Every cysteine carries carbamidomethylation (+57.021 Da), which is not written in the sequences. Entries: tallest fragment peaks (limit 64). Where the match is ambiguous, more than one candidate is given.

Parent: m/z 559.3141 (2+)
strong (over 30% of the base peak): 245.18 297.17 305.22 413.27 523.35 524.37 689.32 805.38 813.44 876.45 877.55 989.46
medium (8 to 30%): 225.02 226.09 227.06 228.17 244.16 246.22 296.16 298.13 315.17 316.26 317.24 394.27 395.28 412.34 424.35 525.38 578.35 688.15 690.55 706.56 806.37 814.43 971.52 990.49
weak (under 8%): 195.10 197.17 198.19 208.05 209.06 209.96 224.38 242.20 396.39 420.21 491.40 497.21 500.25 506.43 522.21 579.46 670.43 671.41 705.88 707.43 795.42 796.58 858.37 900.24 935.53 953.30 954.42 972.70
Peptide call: KLAVQSADSAK
Probability: 99%
Monoisotopic mass: 1116.6139 Da
Share of listed intensity explained: 56%
Backbone bonds with an ion: 9 of 10
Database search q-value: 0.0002
Measured neutral mass: 1116.614 Da
Order not shown by the fragments: S9-A10
Peak labels:
- 225.02: b2-NH3
- 242.20: b2
- 296.16: b3-NH3
- 305.22: y3
- 394.27: b4-H2O
- 395.28: b4-NH3
- 412.34: b4
- 420.21: y4
- 491.40: y5
- 523.35: b5-NH3
- 578.35: y6
- 579.46: y6 isotope
- 670.43: a7
- 689.32: y7-NH3
- 795.42: b8-H2O
- 805.38: y8
- 806.37: y8 isotope
- 813.44: b8
- 814.43: b8 isotope
- 858.37: y9-H2O
- 876.45: y9
- 877.55: y9 isotope
- 954.42: b10-NH3
- 971.52: b10
- 972.70: b10 isotope
- 989.46: y10
- 990.49: y10 isotope

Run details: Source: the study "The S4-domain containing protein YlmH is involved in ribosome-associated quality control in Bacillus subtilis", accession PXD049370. The sample material stems from Bacillus subtilis subsp. subtilis str. 168. The study looks for new ribosome rescue factors in Bacillus subtilis and identifies YlmH as a ribosome-associated quality control factor. Proteomics of anti-FLAG pull-downs (YlmH-FLAG, other tagged proteins and an untagged control) confirmed that YlmH co-purifies with 50S ribosomal subunit proteins. Conditions of this sample: strain: 168; material: cells; medium: LB; extract: anti-FLAG affinity pull-down, in-gel tryptic digest. Proteolysis: trypsin. Spectrometer: Q Exactive Plus. MS2 resolution: low (0.5 m/z tolerance).